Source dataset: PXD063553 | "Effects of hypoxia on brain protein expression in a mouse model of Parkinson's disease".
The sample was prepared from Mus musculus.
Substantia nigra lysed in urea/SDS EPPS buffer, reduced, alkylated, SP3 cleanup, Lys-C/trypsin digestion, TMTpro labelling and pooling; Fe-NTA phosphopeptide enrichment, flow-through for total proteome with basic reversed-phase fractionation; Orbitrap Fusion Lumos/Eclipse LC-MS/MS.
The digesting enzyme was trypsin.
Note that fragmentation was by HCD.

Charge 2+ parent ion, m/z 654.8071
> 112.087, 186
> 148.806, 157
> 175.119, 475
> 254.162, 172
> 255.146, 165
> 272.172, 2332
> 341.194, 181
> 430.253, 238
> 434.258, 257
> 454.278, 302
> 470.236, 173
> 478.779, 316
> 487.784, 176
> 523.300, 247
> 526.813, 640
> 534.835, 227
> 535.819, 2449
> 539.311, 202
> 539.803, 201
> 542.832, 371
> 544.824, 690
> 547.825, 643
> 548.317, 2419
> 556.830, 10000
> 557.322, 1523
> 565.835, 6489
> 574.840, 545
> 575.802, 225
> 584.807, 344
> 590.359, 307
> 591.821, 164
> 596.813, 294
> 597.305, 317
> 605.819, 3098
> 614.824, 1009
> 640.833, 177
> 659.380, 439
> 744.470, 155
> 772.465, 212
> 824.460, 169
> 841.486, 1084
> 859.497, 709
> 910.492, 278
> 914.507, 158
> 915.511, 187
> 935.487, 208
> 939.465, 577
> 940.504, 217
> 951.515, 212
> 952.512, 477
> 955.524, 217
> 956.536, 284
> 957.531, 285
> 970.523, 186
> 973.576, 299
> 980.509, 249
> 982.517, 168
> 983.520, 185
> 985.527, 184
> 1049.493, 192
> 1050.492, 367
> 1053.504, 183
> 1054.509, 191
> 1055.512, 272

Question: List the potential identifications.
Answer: [TMTpro]-ERS[Phospho]LS[Phospho]PR
Probability correct: 0.99

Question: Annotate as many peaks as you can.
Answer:
mz,ion
112.087,immonium R-NH3
175.119,y1
254.162,y2-H2O
255.146,y2-NH3
272.172,y2
341.194,y3-H3PO4
434.258,b1
454.278,y4-H3PO4
470.236,b5-H3PO4++
590.359,b2
605.819,p-H3PO4++
659.380,b3-H3PO4
772.465,b4-H3PO4
939.465,b5-H3PO4

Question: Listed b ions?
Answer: b1 and b2.

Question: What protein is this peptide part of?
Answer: Tight junction protein 1 (Tjp1, P39447), residues 164 to 170.

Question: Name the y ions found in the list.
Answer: y1 and y2.